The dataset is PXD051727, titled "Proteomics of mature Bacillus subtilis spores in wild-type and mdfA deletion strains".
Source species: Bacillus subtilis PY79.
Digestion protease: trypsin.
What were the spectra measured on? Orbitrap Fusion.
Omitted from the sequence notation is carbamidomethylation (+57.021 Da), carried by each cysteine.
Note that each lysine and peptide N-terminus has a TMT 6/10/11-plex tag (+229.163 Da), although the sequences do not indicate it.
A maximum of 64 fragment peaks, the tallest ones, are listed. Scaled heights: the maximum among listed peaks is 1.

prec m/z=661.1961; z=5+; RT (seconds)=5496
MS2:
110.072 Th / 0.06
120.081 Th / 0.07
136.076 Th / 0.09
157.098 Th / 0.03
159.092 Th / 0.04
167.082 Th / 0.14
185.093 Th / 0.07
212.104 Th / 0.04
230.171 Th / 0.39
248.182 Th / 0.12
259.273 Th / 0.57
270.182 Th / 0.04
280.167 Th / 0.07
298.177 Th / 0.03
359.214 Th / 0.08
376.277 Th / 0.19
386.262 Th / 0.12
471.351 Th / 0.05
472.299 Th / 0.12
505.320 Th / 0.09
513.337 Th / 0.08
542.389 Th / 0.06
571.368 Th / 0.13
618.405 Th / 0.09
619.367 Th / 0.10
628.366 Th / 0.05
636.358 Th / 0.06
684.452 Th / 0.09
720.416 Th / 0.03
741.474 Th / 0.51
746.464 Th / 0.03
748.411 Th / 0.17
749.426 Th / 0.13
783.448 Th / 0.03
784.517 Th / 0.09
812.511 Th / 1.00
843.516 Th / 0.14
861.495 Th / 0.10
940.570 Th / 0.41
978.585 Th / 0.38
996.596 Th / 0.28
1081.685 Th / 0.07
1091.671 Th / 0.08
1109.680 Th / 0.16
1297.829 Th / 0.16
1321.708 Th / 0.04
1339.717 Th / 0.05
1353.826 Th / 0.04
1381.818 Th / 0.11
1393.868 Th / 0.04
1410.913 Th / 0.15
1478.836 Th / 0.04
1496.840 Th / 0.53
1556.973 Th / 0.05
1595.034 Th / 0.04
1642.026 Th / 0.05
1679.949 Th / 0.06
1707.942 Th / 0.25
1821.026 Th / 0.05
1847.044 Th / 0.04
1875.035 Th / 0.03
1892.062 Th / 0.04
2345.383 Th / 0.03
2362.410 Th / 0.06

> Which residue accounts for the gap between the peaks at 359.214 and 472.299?
Delta = 113.085; match: leucine or isoleucine (L/I) (residue mass 113.084).

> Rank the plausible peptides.
ELFELYKDPNLAIKPPQLEK [99%]

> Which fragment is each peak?
120.081 = imm(F), 136.076 = imm(Y), 212.104 = int PN, 230.171 = intact tag, 359.214 = b1, 376.277 = y1, 471.351 = int IK, 472.299 = b2, 505.320 = y2, 542.389 = int AIK, 618.405 = y3, 619.367 = b3, 636.358 = int YKD, 720.416 = a4, 741.474 = y9 2+, 746.464 = y4, 748.411 = b4, 843.516 = y5, 861.495 = b5, 940.570 = y6, 1297.829 = y7, 1353.826 = a7, 1381.818 = b7, 1410.913 = y8, 1478.836 = b8-H2O, 1496.840 = b8, 1595.034 = y10, 1679.949 = a10, 1707.942 = b10, 1821.026 = b11, 1875.035 = b12-NH3, 1892.062 = b12, 2345.383 = b14-NH3, 2362.410 = b14

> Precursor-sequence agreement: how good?
Calculation gives m/z 661.1975, hence an error of -2.0 ppm.

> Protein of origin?
Probable 6-phospho-beta-glucosidase (licH, P46320), residues 290 to 309.

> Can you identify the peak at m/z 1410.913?
The ion y8 gives the peak at m/z 1410.913; it corresponds to the last 8 residues (IKPPQLEK), charge 1+.